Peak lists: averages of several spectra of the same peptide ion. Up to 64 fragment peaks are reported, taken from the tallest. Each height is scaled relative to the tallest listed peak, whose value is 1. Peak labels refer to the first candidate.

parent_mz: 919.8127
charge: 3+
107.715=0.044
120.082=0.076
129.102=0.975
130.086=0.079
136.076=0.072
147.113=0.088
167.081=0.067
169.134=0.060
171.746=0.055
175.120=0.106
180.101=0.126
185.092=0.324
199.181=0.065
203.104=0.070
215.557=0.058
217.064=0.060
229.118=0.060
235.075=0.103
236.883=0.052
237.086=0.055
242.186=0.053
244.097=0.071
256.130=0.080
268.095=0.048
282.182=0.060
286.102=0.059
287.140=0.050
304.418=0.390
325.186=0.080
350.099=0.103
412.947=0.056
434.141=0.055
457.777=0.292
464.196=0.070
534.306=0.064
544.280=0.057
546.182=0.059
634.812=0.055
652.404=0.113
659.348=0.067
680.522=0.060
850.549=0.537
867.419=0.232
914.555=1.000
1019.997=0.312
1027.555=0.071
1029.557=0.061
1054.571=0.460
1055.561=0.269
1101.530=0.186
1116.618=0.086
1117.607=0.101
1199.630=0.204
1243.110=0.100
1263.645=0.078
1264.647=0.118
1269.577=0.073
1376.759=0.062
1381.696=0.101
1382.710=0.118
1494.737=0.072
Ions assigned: y1 = 175.12, y4 = 534.31, y8 = 914.56, y8^2 = 457.78, y9 = 1029.56, y10 = 1116.62, y11 = 1263.65, y12 = 1376.76, b2 = 229.12, b6 = 652.40, b12^2 = 634.81, b13 = 1381.70, y8-CH4SO = 850.55, y11-CH4SO = 1199.63, internal-M[+15.9949]SD = 350.10, y10 isotope = 1117.61, y11 isotope = 1264.65, b13 isotope = 1382.71
Best candidate: DLKPVVEM[+15.9949]GPDALIM[+15.9949]SDPGLIM[+15.9949]LVR
Estimated confidence: probable, 90%
Mods: oxidation on M8, oxidation on M15 and oxidation on M22
Elemental formula: C120H205N29O38S3
Intensity explained: 37%
Bonds covered: 10 of 24
Protein match: tRNA hydroxylation protein P (trhP, P76403)
Protein positions: 81-105
Protein's organism: Escherichia coli

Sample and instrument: The sample analysed here came from Escherichia coli. Method used for fragmentation: HCD.